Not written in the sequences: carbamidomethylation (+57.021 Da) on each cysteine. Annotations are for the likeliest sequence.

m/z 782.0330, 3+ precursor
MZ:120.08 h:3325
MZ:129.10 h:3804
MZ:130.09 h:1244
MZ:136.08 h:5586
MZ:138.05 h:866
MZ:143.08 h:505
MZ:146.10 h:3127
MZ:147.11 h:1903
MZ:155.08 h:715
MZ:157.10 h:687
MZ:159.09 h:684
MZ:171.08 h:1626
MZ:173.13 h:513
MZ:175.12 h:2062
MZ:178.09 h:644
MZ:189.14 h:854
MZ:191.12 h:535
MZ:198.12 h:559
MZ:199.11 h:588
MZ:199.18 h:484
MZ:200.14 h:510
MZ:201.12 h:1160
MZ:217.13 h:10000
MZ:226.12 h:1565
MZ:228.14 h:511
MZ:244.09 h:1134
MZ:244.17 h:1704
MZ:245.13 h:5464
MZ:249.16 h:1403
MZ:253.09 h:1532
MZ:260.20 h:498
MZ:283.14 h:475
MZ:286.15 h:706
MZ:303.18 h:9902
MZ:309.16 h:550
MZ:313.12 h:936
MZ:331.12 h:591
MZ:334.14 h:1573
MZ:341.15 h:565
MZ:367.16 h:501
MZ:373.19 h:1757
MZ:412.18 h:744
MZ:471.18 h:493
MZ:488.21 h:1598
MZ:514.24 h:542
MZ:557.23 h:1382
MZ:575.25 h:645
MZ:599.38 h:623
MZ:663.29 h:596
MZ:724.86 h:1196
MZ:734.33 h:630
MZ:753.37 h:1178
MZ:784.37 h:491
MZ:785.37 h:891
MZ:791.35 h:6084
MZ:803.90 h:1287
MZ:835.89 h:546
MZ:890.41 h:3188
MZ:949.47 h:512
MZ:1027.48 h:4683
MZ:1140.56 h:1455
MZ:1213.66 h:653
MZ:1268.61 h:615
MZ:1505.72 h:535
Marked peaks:
m/z 175.12: y1 +R
m/z 303.18: y2 +Q
m/z 663.29: y5 +NMD
m/z 734.33: y6 +A
m/z 791.35: y7 +G
m/z 890.41: y8 +V
m/z 1027.48: y9 +H
m/z 514.24: y9++
m/z 1140.56: y10 +L
m/z 1268.61: y11 +Q
m/z 785.37: y14++ +GPM(+15.99)
m/z 835.89: y15++ +T
m/z 245.13: b2 +(+26.02)-FA
m/z 373.19: b3 +Q
m/z 488.21: b4 +D
m/z 575.25: b5 +S
m/z 286.15: y2-NH3
m/z 1505.72: y14-CH4SO
m/z 753.37: y14-CH4SO++
m/z 803.90: y15-CH4SO++
m/z 471.18: b4-NH3
m/z 557.23: b5-H2O
m/z 146.10: a1
m/z 217.13: a2
m/z 129.10: internal VG-CO
m/z 155.08: internal GP
m/z 157.10: internal VG
m/z 173.13: internal VT-CO
m/z 201.12: internal VT
m/z 228.14: internal VGA
m/z 244.09: internal QD
m/z 313.12: internal QDS-H2O
m/z 331.12: internal QDS
m/z 120.08: imm F
Candidates:
1. (+26.02)-FAQDSVTGPM(+15.99)QLHVGANMDQR	good, 90%
Mods: an acetaldehyde adduct on the N-terminus and oxidation on M10
Explained intensity: 70%
Backbone bonds with an ion: 15 of 20
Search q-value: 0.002
From protein: Flagellin (TDE_1475, Q73MN3)
Position in protein: 140-160
Taxon: Treponema denticola

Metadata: This sample is of Treponema denticola ATCC 35405 origin. Experimental condition: strain: ATCC 35405. The peptides come from proteins digested with trypsin. Acquisition instrument: Q Exactive.